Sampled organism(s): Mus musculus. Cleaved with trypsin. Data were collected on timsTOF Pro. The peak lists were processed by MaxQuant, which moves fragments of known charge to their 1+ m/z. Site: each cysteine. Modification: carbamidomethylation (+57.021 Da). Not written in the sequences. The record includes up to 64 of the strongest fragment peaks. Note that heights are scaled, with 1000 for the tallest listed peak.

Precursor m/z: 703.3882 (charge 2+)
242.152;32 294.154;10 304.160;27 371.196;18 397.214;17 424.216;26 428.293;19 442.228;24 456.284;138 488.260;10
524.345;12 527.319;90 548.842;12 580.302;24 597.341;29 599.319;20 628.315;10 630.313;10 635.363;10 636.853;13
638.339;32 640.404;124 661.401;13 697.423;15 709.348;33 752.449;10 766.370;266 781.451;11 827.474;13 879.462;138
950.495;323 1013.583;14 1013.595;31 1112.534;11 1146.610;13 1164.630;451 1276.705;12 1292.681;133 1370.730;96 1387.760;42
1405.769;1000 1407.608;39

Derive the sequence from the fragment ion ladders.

Converting the precursor at m/z 703.3882 (2+) to neutral mass gives 1404.762 Da.

y ladder from the C-terminus, baseline water + proton = 19.018:
y2 304.160: +285.142 = a gap (could be E + R, or V + W, in either order)
y4 580.302: +276.142 = a gap (could be L/I + Y, in either order)
y5 709.348: +129.046 = E
y6 766.370: +57.022 = G
y7 879.462: +113.092 = L/I
y8 950.495: +71.033 = A
y? 1164.630: +214.135 = a gap (could be L/I + T, in either order)
y? 1292.681: +128.051 = Q
Taking the last y ion from MH+ leaves 113.09 = L/I

In the b series, reading runs from the N-terminus and begins at a proton (1.007):
b2 242.152: +241.145 = a gap (could be L/I + Q, in either order)
b? 456.284: +214.132 = a gap (could be L/I + T, in either order)
b? 527.319: +71.035 = A
b? 640.404: +113.085 = L/I
b? 697.423: +57.019 = G

Putting the steps together: LQ[214.132]ALGE[276.142][285.142]. This is not a full sequence. Each L may be isoleucine.

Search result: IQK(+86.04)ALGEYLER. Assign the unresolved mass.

The gap of 214.132 is K(+86.04), calculated 214.132.
The gap of 276.142 is YL, calculated 276.147.
The gap of 285.142 is ER, calculated 285.144.
Whole peptide: calculated 1404.761 Da, measured 1404.762.

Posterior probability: 0.90
Matched peaks: y2 at 304.160; y4 at 580.302; y5 at 709.348; y6 at 766.370; y7 at 879.462; y8 at 950.495; y9 at 1164.630; y10 at 1292.681; b2 at 242.152; b3 at 456.284; b4 at 527.319; b5 at 640.404; b6 at 697.423; y9-H2O at 1146.610; y10-NH3 2+ at 638.339; a3 at 428.293; p at 1405.769